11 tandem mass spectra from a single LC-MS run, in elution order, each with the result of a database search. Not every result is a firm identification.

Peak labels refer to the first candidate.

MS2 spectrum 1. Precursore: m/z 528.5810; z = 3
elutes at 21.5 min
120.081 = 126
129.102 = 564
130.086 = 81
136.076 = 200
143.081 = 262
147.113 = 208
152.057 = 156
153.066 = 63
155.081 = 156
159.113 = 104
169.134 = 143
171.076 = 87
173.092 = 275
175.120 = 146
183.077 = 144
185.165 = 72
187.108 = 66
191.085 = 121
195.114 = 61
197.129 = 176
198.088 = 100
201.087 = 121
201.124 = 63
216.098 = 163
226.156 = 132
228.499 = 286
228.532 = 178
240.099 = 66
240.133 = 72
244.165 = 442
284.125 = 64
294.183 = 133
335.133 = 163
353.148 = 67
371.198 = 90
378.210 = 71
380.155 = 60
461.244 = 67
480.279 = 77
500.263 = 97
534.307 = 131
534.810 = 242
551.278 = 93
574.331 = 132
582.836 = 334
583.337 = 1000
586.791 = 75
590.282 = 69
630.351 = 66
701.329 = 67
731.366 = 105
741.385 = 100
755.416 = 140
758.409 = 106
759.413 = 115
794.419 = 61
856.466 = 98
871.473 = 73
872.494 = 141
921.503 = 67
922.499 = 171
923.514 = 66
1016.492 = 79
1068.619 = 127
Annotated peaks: 136.076 (Y immonium), 175.120 (y1), 191.085 (a2), 378.210 (y6²⁺), 590.282 (y9²⁺), 755.416 (y6), 856.466 (y7), 1016.492 (y8)
Likeliest peptide: SMSVYC(+57.02)TPNK(+57.02)PSR [very weak]
Neutral mass: 1582.721 Da

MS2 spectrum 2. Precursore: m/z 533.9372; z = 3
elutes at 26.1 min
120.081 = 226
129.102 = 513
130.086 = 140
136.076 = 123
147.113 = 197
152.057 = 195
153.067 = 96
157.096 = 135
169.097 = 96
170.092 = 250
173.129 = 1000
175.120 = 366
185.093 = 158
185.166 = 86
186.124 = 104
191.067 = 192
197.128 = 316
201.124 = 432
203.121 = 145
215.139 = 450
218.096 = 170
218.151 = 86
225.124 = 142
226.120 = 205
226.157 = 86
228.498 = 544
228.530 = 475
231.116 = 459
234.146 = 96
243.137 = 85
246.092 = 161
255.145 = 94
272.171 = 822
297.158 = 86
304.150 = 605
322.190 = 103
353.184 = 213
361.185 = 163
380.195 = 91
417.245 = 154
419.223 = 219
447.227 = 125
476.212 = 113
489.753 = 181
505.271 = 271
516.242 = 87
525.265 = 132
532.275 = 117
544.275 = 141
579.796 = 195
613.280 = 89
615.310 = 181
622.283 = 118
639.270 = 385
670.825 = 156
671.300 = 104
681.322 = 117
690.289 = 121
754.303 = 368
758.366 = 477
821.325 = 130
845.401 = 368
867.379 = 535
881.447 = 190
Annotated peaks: 175.120 (y1), 215.139 (a2), 225.124 (b2-H2O), 243.137 (b2), 353.184 (b3-H2O), 417.245 (y3), 532.275 (y4), 544.275 (y9²⁺), 579.796 (y10²⁺), 615.310 (y11²⁺), 670.825 (y12-NH3²⁺), 758.366 (y6), 845.401 (y7)
Likeliest peptide: ELQAAGK(+57.02)SPEDLER [moderate]
Neutral mass: 1598.790 Da

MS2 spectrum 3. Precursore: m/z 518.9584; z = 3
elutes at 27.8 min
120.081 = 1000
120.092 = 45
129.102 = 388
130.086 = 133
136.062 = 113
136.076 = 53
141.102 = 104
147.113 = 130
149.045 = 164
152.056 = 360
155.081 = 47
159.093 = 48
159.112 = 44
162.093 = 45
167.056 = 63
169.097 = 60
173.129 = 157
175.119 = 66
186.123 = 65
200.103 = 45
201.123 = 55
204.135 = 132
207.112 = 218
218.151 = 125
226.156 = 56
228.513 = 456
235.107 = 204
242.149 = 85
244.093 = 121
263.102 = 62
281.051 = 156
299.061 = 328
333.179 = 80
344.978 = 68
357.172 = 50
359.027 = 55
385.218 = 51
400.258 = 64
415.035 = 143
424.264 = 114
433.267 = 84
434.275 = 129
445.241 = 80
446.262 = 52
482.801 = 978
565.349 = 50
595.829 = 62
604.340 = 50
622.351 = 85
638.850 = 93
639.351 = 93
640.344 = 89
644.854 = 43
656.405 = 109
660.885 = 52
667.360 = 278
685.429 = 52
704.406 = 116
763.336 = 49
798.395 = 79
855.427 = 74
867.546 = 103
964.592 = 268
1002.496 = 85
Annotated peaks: 120.081 (F immonium), 207.112 (a2), 235.107 (b2), 400.258 (y3), 434.275 (y7²⁺), 482.801 (y8²⁺), 565.349 (internal PPNKK), 595.829 (y10-NH3²⁺), 604.340 (y10²⁺), 660.885 (y11²⁺), 704.406 (y12²⁺), 867.546 (y7), 964.592 (y8)
Likeliest peptide: FSLQDPPNKKPK(+57.02)V [moderate]
Neutral mass: 1553.853 Da

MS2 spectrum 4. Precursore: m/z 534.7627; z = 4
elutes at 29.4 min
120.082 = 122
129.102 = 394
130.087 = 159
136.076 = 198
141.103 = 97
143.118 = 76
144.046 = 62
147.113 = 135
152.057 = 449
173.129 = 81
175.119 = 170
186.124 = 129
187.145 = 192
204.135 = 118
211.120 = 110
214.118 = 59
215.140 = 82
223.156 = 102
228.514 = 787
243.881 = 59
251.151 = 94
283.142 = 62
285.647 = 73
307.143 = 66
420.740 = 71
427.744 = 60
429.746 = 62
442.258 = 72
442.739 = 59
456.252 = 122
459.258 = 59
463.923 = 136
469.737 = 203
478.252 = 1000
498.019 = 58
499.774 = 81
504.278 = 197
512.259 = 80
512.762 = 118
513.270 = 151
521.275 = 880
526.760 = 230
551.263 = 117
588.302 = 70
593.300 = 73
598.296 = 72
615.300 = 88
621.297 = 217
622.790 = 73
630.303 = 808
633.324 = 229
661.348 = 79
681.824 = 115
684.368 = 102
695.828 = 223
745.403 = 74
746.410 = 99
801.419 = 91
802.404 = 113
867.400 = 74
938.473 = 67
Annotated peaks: 129.102 (y1-H2O), 130.087 (y1-NH3), 136.076 (Y immonium), 147.113 (y1), 469.737 (b8²⁺), 504.278 (y4), 551.263 (b9²⁺), 615.300 (y5-H2O), 621.297 (b11-H2O²⁺), 630.303 (b11²⁺), 633.324 (y5), 695.828 (b12²⁺), 746.410 (y6), 801.419 (b7), 938.473 (b8)
Likeliest peptide: RGQTC(+57.02)VVHYTGMLEDGK(+57.02)K [very weak] or RGQTC(+57.02)VVHYTGMLED(+57.02)GKK [very weak]
Too few site-determining ions to place the modification firmly.
Neutral mass: 2135.022 Da

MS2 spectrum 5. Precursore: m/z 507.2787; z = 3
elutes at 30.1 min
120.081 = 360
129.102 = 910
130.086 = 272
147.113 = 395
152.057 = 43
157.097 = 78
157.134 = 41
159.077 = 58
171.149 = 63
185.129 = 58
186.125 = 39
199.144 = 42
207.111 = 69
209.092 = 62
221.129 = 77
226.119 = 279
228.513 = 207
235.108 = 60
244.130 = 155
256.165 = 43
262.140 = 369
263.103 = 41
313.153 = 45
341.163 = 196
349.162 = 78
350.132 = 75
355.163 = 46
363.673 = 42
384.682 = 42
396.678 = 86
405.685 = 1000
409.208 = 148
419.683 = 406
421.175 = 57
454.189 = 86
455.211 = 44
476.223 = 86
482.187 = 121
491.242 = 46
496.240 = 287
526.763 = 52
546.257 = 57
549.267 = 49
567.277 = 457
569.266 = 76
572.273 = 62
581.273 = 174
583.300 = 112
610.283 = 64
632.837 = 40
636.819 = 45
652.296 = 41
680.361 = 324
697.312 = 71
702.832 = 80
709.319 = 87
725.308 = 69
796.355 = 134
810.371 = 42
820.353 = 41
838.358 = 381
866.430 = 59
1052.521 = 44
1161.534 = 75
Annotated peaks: 129.102 (a2), 157.097 (b2), 256.165 (b3), 355.163 (y5²⁺), 491.242 (y7²⁺), 526.763 (y8²⁺), 546.257 (y4), 583.300 (y9²⁺), 632.837 (y10²⁺), 709.319 (y5), 796.355 (y6), 1052.521 (y8)
Likeliest peptide: GVVVLAK(+57.02)SYNEQR [moderate]
Neutral mass: 1518.814 Da

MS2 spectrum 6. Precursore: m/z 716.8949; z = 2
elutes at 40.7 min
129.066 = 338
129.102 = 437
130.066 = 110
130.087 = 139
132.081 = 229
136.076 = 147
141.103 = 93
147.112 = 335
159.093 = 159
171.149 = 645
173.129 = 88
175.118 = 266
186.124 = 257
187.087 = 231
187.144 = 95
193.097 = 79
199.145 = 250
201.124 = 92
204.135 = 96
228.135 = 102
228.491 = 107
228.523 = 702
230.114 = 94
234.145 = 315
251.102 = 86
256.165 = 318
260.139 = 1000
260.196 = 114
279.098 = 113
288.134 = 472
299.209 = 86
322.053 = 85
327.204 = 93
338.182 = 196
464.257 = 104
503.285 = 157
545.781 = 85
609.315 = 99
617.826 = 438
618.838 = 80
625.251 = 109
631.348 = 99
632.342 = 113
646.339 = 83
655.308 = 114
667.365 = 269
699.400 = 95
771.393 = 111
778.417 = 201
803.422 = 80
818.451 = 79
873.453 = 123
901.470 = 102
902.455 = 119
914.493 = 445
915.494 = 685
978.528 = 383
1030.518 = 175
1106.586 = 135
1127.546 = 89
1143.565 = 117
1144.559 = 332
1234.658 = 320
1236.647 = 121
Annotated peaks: 129.102 (y1-H2O), 130.087 (y1-NH3), 147.112 (y1), 171.149 (a2), 199.145 (b2), 228.135 (internal VGA), 234.145 (y2), 256.165 (b3), 299.209 (a4), 327.204 (b4), 464.257 (y4), 609.315 (y11-NH3²⁺), 617.826 (y11²⁺), 667.365 (y12²⁺), 778.417 (y6), 978.528 (y8), 1106.586 (y9), 1234.658 (y11)
Likeliest peptide: VVGAQSLK(+57.02)EMVSK [weak] or VVGAQSLKE(+57.02)MVSK [very weak] or VVGAQSLKEM(+57.02)VSK [very weak]
Too few site-determining ions to place the modification firmly.
Neutral mass: 1431.775 Da

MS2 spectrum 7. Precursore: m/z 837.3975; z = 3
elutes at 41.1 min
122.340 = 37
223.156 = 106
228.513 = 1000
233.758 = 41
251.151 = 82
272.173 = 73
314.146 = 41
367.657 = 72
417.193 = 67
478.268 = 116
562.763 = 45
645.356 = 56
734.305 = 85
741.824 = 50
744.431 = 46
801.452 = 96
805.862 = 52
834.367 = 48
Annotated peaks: 223.156 (a2), 251.151 (b2), 367.657 (b6²⁺), 417.193 (b7²⁺), 645.356 (y5), 734.305 (b6), 744.431 (y6), 801.452 (y7)
Likeliest peptide: HIDC(+57.02)AHVYQNENEVGVAIQE(+57.02)K [very weak]
Neutral mass: 2509.171 Da

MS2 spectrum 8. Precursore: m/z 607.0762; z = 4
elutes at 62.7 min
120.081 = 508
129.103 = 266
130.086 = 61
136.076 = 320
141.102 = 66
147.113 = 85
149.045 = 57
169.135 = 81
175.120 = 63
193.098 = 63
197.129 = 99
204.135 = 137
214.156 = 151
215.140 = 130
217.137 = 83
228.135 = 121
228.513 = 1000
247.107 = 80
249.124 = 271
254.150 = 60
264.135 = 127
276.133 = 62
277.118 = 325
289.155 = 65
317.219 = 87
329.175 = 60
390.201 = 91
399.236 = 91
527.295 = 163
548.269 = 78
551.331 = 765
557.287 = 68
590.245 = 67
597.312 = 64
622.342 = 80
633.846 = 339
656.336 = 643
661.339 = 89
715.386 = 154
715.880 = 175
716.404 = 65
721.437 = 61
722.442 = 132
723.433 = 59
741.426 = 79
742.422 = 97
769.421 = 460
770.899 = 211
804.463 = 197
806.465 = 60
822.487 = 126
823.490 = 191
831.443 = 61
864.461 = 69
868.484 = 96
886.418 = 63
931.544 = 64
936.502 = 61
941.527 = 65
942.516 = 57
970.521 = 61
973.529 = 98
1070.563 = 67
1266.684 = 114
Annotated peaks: 120.081 (F immonium), 129.103 (y1-H2O), 130.086 (y1-NH3), 136.076 (Y immonium), 147.113 (y1), 204.135 (y3²⁺), 399.236 (b3), 527.295 (b4), 633.846 (y10²⁺), 656.336 (b5), 715.386 (y11²⁺), 741.426 (a6), 769.421 (b6), 770.899 (y12-NH3²⁺), 804.463 (y6), 868.484 (b7), 941.527 (y7), 1070.563 (y8), 1266.684 (y10)
Likeliest peptide: RELQELVQYPVEHPDK(+57.02)FLK [weak] or RELQELVQYPVEHPD(+57.02)KFLK [very weak]
Too few site-determining ions to place the modification firmly.
Neutral mass: 2424.276 Da

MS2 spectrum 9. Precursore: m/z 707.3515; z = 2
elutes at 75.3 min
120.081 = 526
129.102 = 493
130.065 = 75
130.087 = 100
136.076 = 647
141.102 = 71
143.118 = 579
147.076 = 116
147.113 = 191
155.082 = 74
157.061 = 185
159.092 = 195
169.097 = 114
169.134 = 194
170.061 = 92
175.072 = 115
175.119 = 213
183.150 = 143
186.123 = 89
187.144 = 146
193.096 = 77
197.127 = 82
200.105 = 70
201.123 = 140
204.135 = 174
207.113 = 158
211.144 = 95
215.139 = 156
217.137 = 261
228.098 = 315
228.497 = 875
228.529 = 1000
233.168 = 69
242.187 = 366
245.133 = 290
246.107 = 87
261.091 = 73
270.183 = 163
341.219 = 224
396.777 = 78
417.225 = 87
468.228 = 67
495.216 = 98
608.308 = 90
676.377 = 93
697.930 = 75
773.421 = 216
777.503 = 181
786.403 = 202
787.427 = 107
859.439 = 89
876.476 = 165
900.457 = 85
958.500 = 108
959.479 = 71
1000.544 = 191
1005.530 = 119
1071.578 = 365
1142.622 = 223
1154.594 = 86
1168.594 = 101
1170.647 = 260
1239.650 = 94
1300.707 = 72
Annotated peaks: 129.102 (y1-H2O), 130.087 (y1-NH3), 136.076 (Y immonium), 147.076 (a2), 147.113 (y1), 157.061 (b2-H2O), 175.072 (b2), 228.098 (b3-H2O), 246.107 (b3), 676.377 (y5), 876.476 (y7), 1005.530 (y8), 1168.594 (y9), 1239.650 (y10)
Likeliest peptide: SSAYESLM(+57.02)EIVK [weak] or SSAYESLME(+57.02)IVK [very weak]
Too few site-determining ions to place the modification firmly.
Neutral mass: 1412.688 Da

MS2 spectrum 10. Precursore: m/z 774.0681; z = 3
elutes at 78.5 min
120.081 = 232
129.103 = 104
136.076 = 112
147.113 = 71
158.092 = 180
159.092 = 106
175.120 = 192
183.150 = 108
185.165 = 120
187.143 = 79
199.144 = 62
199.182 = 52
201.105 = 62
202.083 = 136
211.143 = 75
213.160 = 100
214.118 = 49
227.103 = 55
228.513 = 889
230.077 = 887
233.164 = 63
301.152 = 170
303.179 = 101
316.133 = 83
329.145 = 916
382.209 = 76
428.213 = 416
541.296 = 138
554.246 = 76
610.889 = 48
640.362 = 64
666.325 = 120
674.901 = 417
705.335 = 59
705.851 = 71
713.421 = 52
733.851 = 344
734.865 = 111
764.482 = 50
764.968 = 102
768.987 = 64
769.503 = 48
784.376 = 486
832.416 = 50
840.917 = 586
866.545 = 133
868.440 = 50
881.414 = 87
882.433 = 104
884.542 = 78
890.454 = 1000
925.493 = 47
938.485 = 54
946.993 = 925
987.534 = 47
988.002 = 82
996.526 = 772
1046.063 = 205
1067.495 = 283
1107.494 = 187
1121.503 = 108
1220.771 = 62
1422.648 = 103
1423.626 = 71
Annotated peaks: 120.081 (F immonium), 158.092 (y1-NH3), 159.092 (W immonium), 175.120 (y1), 185.165 (internal VI-CO), 199.144 (internal VV), 202.083 (a2), 213.160 (internal VI), 230.077 (b2), 301.152 (a3), 329.145 (b3), 428.213 (b4), 541.296 (b5), 640.362 (b6), 705.335 (y12²⁺), 733.851 (y13²⁺), 784.376 (y14²⁺), 840.917 (y15²⁺), 890.454 (y16²⁺), 938.485 (y17-NH3²⁺), 946.993 (y17²⁺), 996.526 (y18²⁺), 1046.063 (y19²⁺), 1067.495 (y10)
Likeliest peptide: GD(+57.02)VVIVLTGWRPGSGFTNTMR [weak] or (+57.02)-GDVVIVLTGWRPGSGFTNTMR [very weak]
Too few site-determining ions to place the modification firmly.
Neutral mass: 2319.182 Da

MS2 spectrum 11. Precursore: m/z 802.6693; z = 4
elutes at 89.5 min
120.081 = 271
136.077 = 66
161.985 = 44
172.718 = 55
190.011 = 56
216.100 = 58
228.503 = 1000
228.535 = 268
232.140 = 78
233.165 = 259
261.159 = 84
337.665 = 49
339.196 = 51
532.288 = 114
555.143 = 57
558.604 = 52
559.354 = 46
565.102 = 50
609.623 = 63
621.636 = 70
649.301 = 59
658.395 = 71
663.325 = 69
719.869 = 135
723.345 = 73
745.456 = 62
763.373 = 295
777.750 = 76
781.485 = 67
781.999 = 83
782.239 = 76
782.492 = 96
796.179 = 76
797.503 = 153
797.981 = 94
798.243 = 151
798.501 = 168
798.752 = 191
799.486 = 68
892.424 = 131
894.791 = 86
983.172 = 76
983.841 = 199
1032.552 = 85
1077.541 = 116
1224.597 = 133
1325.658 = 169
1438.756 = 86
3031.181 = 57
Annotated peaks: 120.081 (F immonium), 232.140 (y2), 233.165 (a2), 261.159 (b2), 649.301 (y6-NH3), 663.325 (y11²⁺), 719.869 (y12²⁺), 763.373 (y7), 892.424 (y8), 983.172 (y25³⁺), 1077.541 (y9), 1224.597 (y10), 1325.658 (y11), 1438.756 (y12)
Likeliest peptide: IFGPIWNRDNIAC(+57.02)VILTFK(+57.02)EPFGTEGR [weak]
Neutral mass: 3206.648 Da

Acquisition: Material from Homo sapiens was analysed. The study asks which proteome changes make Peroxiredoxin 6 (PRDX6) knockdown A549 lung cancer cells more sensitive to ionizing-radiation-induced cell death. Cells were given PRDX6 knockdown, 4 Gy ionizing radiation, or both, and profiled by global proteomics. Sample details: strain: A549; material: cells. Digestion of the proteins employed trypsin. Fragment spectra were generated by HCD and measured on Orbitrap Exploris 480.